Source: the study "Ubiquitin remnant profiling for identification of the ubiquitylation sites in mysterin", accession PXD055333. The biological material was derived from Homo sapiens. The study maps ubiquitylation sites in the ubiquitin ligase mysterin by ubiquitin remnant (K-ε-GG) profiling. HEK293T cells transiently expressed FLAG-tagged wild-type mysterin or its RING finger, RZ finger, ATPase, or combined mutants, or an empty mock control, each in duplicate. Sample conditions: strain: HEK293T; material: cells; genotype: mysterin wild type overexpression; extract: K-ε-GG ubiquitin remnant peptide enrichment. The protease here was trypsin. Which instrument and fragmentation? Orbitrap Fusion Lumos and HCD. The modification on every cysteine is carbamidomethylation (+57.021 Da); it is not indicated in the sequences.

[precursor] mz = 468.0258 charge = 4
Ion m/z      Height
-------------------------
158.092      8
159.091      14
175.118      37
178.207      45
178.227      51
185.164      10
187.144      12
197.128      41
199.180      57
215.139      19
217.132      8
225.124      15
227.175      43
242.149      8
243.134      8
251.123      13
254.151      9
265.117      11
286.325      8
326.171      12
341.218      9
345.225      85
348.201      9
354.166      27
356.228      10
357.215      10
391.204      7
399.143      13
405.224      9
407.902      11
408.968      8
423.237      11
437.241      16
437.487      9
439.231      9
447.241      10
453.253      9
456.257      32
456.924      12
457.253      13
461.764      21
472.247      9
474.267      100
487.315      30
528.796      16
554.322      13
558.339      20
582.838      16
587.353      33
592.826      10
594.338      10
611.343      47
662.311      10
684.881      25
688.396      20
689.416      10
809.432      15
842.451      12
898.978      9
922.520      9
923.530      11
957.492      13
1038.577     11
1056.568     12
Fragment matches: y1 +R at 175.118, y3 +GI at 345.225, y4 +E at 474.267, y5 +L at 587.353, y6 +T at 688.396, b2 +IL at 227.175, y1-NH3 at 158.092, y4-H2O at 456.257, y8-NH3++ at 457.253, b6-NH3++ at 461.764, b8-NH3++ at 582.838, b10-H2O++ at 689.416, a2 at 199.180
Assignment: ILVK(+114.04)K(+114.04)EELTLEGIR (prob. 35%)
Observed mass: 1868.074 Da